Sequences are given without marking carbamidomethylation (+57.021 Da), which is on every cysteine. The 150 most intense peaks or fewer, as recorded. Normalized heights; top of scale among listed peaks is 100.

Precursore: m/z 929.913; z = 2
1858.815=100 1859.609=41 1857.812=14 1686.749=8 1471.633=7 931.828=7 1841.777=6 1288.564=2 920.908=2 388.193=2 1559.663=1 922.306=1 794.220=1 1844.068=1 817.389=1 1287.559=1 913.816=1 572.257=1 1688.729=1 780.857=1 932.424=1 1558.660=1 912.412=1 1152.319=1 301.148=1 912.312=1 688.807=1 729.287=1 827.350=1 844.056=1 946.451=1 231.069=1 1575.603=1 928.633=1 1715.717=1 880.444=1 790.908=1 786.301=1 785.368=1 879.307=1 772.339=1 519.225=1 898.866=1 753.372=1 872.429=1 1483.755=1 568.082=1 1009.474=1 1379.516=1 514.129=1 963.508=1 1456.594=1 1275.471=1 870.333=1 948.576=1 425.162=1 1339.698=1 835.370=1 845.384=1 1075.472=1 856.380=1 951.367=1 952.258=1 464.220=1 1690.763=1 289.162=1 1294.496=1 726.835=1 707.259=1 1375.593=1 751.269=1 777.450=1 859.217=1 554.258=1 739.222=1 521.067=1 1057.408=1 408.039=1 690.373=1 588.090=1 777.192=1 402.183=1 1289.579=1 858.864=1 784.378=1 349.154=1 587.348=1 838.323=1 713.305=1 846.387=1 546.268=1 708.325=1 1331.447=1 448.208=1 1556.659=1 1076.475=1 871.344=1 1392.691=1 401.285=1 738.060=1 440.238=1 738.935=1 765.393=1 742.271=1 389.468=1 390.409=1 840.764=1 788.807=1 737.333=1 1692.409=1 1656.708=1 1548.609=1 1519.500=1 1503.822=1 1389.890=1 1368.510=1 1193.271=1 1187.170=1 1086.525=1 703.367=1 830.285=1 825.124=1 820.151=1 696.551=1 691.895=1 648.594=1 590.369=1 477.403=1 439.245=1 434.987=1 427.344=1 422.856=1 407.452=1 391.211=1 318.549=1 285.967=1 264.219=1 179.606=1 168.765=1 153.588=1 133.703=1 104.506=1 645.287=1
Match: TAQSPSPDEEDDDALLR
Certainty: probable
Other candidates: none
Modifications: none; Intensity explained: 11%; Cleavages seen: 9 of 16; Peptide ends: one end was not made by the enzyme; Order taken from the database: T1-A2, P5-S6, P7-D8, D13-A14, L15-R17
Fragment annotation: 401.285 = y3+ | 587.348 = y5+ | 817.389 = y7+ | 946.451 = y8+ | 1075.472 = y9+ | 1287.559 = y11+ | 1471.633 = y13+ | 1558.660 = y14+ | 1686.749 = y15+ | 301.148 = b3+ | 572.257 = b6+ | 554.258 = b6-H2O+ | 920.908 = p-H2O++ | 1076.475 = y9+ isotope | 1559.663 = y14+ isotope

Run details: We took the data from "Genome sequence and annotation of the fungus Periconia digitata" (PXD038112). Sample from Periconia digitata. enzyme=trypsin. Instrument used: timsTOF Pro.